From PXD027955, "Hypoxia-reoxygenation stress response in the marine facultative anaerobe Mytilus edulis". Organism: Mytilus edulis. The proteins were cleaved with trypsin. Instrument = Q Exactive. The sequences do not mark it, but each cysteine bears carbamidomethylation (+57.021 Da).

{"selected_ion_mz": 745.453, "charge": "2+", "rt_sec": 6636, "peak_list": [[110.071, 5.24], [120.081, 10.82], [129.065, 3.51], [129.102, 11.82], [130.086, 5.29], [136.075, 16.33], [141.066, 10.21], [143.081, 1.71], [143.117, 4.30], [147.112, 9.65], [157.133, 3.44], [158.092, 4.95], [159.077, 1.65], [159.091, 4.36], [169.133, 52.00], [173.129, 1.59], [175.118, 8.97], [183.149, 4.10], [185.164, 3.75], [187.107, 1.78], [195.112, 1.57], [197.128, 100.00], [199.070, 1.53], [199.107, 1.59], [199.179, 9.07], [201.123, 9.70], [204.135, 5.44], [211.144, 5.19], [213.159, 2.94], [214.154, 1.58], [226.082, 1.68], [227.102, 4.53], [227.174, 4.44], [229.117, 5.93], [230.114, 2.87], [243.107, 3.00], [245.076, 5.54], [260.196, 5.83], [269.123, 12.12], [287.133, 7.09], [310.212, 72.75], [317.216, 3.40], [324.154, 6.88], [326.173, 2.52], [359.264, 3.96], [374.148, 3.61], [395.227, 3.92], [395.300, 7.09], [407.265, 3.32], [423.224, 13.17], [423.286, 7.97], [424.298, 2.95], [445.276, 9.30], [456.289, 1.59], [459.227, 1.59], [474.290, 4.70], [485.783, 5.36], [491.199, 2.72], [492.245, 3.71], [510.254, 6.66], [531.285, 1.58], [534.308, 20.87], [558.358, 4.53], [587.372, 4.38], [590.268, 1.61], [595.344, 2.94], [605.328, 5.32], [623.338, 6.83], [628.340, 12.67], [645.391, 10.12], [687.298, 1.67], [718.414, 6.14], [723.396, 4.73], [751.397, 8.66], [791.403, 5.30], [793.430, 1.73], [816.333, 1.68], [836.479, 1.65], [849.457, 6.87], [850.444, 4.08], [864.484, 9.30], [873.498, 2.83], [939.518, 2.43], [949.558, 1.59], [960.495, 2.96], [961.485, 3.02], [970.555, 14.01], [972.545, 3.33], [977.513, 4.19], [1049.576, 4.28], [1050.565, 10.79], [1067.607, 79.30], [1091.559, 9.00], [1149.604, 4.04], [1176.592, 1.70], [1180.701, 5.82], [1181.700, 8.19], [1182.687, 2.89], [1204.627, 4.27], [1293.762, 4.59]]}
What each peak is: 147.11 -> y1+ +K | 204.14 -> y2+ +G | 317.22 -> y3+ +L | 445.28 -> y5+ +GA | 558.36 -> y6+ +I | 645.39 -> y7+ +S | 873.50 -> y9+ +EV | 970.56 -> y10+ +P | 485.78 -> y10++ | 1067.61 -> y11+ +P | 534.31 -> y11++ | 1180.70 -> y12+ +L | 1293.76 -> y13+ +I | 197.13 -> b2+ +PV | 310.21 -> b3+ +I | 129.10 -> y1-H2O+ | 130.09 -> y1-NH3+ | 187.11 -> y2-NH3+ | 169.13 -> a2+ | 129.07 -> GA internal | 173.13 -> SI-CO internal | 183.15 -> LP-CO internal | 185.16 -> VI-CO internal | 195.11 -> PP internal | 199.11 -> PE-CO internal | 199.18 -> IL-CO internal | 201.12 -> SI internal | 211.14 -> LP internal | 213.16 -> VI internal | 227.10 -> PE internal | 227.17 -> IL internal | 229.12 -> EV internal | 324.15 -> PPE internal | 423.22 -> PPEV internal | 510.25 -> PPEVS internal | 623.34 -> PPEVSI internal | 1181.70 -> y12+ isotope
Shortlist: {"PVILPPEVSIGALGK": 0.99}
Modifications: none
Elemental formula: C70H120N16O19
Monoisotopic mass: 1488.8916 Da
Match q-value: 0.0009
Observed mass: 1488.891 Da
Order not shown by the fragments: P1-V2, E7-V8, G11-A12